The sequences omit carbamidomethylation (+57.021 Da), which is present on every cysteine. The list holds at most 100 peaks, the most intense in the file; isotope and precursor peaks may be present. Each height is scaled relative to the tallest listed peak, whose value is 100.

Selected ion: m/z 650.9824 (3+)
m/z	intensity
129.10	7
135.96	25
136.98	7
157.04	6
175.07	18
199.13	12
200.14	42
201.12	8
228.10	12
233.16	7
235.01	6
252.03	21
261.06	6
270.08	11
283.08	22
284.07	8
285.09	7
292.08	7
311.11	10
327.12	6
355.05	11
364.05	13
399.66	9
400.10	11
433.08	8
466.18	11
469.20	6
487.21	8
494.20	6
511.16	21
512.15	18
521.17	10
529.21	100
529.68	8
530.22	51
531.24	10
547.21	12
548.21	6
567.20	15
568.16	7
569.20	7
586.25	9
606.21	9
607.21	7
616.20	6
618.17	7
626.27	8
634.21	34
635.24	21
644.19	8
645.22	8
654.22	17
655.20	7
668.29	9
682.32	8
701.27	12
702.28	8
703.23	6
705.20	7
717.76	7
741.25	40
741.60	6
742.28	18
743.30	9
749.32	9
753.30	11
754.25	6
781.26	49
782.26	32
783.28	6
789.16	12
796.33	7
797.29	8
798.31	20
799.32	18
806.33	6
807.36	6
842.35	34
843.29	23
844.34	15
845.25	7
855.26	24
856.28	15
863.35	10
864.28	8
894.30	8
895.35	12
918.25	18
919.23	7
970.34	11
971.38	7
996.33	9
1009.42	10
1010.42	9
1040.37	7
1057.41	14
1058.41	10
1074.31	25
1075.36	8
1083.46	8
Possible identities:
  HNPDGIFLSN(+0.98)GPGDPSAVR, toss-up
Precursor neutral mass: 1949.925 Da
Annotated peaks:
- 175.07: y1
- 529.21: y5
- 644.19: y6
- 701.27: y7
- 798.31: y8
- 399.66: y8^2+
- 855.26: y9
- 970.34: y10
- 1057.41: y11
- 529.68: y11^2+
- 586.25: y12^2+
- 252.03: b2
- 521.17: b5
- 261.06: b5^2+
- 634.21: b6
- 781.26: b7
- 894.30: b8
- 654.22: b13^2+
- 157.04: y1-H2O
- 327.12: y3-H2O
- 1040.37: y11-NH3
- 235.01: b2-NH3
- 616.20: b6-H2O
- 606.21: a6
- 753.30: a7
- 782.26: b7 iso1
- 856.28: y9 iso1
- 971.38: y10 iso1
- 1058.41: y11 iso1

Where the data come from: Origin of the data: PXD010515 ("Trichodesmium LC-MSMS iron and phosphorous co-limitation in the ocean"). The sample analysed here came from Trichodesmium erythraeum IMS101. Sample details: strain: IMS101. Proteolytic enzyme: trypsin. Tandem mass spectra were obtained on Orbitrap Fusion. Fragment tolerance: 0.5 m/z.